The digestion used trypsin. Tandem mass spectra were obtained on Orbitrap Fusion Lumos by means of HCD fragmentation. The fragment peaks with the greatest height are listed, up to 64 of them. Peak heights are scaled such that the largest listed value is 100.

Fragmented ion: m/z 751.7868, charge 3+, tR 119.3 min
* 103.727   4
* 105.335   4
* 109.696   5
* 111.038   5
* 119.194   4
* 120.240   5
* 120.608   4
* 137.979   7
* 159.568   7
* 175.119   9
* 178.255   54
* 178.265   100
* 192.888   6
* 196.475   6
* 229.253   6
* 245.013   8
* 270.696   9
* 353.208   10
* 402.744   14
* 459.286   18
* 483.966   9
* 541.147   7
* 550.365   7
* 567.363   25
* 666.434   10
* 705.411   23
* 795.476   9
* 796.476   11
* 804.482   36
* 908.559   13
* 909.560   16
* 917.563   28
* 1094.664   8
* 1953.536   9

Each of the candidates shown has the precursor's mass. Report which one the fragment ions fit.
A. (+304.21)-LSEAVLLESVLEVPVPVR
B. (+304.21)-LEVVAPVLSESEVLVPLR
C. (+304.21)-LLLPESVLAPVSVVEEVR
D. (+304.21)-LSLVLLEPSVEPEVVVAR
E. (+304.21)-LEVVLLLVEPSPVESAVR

Choice A ((+304.21)-LSEAVLLESVLEVPVPVR). Counting the matched b and y ions gives 9 for A, 2 for B, 1 for C, 1 for D and 2 for E.

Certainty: very high
Annotation:
ion	m/z
y1	175.119
y5	567.363
y6	666.434
b4	705.411
y7	795.476
b5	804.482
y8	908.559
b6	917.563
y10	1094.664